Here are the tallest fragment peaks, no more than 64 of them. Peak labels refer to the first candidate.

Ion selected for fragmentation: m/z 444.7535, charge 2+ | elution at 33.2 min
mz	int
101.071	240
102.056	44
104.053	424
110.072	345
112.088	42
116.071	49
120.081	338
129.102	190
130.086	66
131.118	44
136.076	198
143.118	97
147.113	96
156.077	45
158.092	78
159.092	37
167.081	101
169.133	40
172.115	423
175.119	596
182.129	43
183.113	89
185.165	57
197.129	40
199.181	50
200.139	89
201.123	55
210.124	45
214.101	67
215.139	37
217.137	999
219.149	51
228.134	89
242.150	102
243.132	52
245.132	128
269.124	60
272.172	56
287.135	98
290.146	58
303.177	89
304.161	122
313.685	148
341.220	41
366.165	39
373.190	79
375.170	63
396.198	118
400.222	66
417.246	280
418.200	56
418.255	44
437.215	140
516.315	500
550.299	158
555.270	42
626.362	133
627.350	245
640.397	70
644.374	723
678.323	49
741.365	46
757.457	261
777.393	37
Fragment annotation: 217.137: a2; 644.374: y5; 175.119: y1; 516.315: y4; 104.053: imm M; 417.246: y3; 757.457: y6; 627.350: y5-NH3; 101.071: imm Q; 313.685: y5-H2O(2+); 626.362: y5-H2O; 245.132: b2; 304.161: y2; 242.150: int. LQ; 287.135: y2-NH3; 200.139: int. QV-CO; 228.134: int. QV; 373.190: b3; 158.092: y1-NH3; 400.222: y3-NH3; 243.132: int. IE; 102.056: imm E; 112.088: imm R-NH3; 341.220: int. LQV; 215.139: int. IE-CO
Likeliest peptide: MLQVIER 98%
PTMs: none; Theoretical neutral mass: 887.4899 Da; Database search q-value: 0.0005; Neutral mass: 887.492 Da

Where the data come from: Proteolysis was carried out with trypsin. Recorded with HCD fragmentation (instrument: Q Exactive HF).